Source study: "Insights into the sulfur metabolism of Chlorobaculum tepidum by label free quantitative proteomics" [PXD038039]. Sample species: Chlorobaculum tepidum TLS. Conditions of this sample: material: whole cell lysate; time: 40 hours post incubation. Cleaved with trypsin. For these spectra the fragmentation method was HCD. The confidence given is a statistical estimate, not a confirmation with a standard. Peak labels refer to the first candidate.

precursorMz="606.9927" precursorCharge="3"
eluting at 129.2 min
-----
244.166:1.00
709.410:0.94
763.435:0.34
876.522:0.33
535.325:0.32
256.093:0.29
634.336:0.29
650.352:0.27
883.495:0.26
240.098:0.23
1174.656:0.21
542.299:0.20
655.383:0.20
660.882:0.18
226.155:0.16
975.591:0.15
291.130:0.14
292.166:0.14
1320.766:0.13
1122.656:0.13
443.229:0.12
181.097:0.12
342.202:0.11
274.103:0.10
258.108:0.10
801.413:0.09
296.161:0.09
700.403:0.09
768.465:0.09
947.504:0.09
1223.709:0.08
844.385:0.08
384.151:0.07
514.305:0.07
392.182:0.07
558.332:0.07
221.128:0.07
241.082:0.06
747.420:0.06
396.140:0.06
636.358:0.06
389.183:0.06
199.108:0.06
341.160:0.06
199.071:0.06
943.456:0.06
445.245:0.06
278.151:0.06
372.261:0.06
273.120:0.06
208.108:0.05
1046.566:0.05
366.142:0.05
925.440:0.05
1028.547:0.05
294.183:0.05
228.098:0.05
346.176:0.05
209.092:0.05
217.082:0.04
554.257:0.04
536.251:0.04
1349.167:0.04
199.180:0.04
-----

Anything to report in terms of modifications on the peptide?
The answer is no.

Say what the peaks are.
y2 at 244.166, y12^2 at 709.410, y6 at 763.435, y7 at 876.522, y4 at 535.325, b3-H2O at 256.093, y5 at 650.352, internal EQ-H2O at 240.098, internal PPTFV at 542.299, internal PPTFVI at 655.383, y11^2 at 660.882, y2-H2O at 226.155, y8 at 975.591, internal YK at 292.166, y11 at 1320.766, y9 at 1122.656, internal PPTF at 443.229, internal PT-H2O at 181.097, internal ILD at 342.202, b3 at 274.103, internal EQ at 258.108, internal PPT at 296.161, y12-H2O^2 at 700.403, y10 at 1223.709, b8 at 844.385, b4-H2O at 384.151, internal LDY at 392.182, internal PTFVI at 558.332, internal PT at 199.108, internal SE-H2O at 199.071, b9 at 943.456, internal PTFV at 445.245, internal PPT-H2O at 278.151, y3 at 372.261, b9-H2O at 925.440, internal PTF at 346.176, internal SE at 217.082

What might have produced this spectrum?
GSEQPPTFVILDYKPK
Probability: 99%

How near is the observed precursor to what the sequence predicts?
Calculation gives m/z 606.9927, hence an error of 0.0 ppm.

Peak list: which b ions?
b3, b8 and b9.

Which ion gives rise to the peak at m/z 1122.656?
m/z: 1122.656 | Ion: y9 | Description: the last 9 residues (FVILDYKPK), charge 1+